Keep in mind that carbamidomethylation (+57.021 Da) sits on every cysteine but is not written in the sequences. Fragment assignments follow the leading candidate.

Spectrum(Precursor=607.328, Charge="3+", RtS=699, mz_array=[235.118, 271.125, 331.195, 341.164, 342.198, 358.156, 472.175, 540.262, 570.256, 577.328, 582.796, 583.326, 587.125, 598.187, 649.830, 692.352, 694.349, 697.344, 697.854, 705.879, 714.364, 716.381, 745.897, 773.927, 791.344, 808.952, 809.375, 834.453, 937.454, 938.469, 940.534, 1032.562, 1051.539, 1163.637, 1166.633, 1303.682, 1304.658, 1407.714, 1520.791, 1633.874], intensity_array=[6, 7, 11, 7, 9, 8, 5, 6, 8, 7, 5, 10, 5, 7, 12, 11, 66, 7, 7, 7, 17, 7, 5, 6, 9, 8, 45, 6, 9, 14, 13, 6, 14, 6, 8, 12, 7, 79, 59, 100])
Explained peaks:
331.195  y3 +PSK
694.349  y6 +PEH
809.375  y7 +D
1163.637  y10 +ILK
1407.714  y12 +DE
1520.791  y13 +L
1633.874  y14 +L
235.118  internal-HP
358.156  internal-LDE
Peptide call: SVLLDEILKDPEHPSK [good]
Share of listed intensity explained: 59%
Cleavages seen: 7 of 15
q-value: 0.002
Protein match: WD repeat-containing protein 35 (Wdr35, Q8BND3)
Protein positions: 645-660
Organism: Mus musculus

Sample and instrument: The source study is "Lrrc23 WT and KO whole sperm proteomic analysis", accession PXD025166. The sample was sourced from Mus musculus. Sample details: material: sperm; genotype: wild type; extract: urea lysate, trypsin digest. Digestion was done with trypsin. MS/MS acquired on timsTOF Pro.